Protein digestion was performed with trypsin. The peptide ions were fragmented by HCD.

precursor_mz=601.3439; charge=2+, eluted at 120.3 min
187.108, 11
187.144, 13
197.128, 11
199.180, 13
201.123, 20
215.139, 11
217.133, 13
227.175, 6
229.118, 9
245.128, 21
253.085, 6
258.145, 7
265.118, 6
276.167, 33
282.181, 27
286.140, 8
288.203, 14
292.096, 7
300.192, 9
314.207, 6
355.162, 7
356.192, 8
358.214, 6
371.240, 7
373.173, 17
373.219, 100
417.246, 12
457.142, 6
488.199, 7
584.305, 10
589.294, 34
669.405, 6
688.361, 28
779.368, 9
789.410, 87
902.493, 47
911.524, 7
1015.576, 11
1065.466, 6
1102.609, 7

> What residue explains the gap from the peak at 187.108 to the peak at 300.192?
Gap 113.084: leucine or isoleucine (L/I), residue mass 113.084.

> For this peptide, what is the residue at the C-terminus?
Arginine [R].

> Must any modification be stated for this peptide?
No, nothing to report.

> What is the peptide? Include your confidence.
1. VSIITVGDELR (99%)

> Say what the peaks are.
789.410 -> y7 | 902.493 -> y8 | 589.294 -> y5 | 688.361 -> y6 | 282.181 -> b3-H2O | 201.123 -> int SI | 373.173 -> int TVGD | 288.203 -> y2 | 199.180 -> int II-CO | 187.144 -> int IT-CO | 417.246 -> y3 | 187.108 -> b2 | 1015.576 -> y9 | 215.139 -> int IT | 197.128 -> int IT-H2O | 300.192 -> b3 | 1102.609 -> y10 | 258.145 -> int TVG | 314.207 -> int SII | 227.175 -> int II

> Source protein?
Molybdopterin molybdenumtransferase (moeA, Q8KCT1), residues 198 to 208.

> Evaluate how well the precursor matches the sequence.
theoretical_mz=601.3430; error=+1.5 ppm.